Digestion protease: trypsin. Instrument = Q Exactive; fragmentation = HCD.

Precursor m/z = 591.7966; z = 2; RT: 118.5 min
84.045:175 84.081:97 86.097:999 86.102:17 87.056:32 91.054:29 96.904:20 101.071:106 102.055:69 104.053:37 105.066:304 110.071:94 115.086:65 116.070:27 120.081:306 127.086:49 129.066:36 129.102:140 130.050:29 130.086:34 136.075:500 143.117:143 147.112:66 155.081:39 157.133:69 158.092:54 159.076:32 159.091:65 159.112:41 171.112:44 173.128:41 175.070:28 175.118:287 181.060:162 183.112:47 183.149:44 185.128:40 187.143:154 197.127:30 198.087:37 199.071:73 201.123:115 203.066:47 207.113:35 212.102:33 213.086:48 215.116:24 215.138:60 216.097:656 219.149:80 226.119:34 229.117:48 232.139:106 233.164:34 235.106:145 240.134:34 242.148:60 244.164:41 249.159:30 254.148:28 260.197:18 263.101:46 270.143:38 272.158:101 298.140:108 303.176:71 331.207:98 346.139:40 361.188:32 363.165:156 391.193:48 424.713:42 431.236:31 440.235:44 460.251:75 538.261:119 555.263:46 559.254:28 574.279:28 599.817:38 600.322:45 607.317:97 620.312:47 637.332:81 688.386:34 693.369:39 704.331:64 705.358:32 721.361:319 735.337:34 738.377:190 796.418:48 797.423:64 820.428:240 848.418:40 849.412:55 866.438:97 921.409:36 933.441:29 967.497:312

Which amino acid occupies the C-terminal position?
The residue is arginine (R).

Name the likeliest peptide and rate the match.
SQFVNFEVGR
Reliability: very high

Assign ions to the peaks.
{"y1": 175.118, "y2": 232.139, "y3": 331.207, "y4": 460.251, "y5": 607.317, "y6": 721.361, "y6++": 361.188, "y7": 820.428, "y8": 967.497, "b2": 216.097, "b3": 363.165, "y1-NH3": 158.092, "y2-NH3": 215.116, "y6-NH3": 704.331, "b2-H2O": 198.087, "b2-NH3": 199.071, "b3-NH3": 346.139, "b5-NH3": 559.254, "b8-H2O": 933.441, "Imm-E-H2O": 84.045, "Imm-N": 87.056, "Imm-Q": 101.071, "Imm-E": 102.055, "Imm-F": 120.081}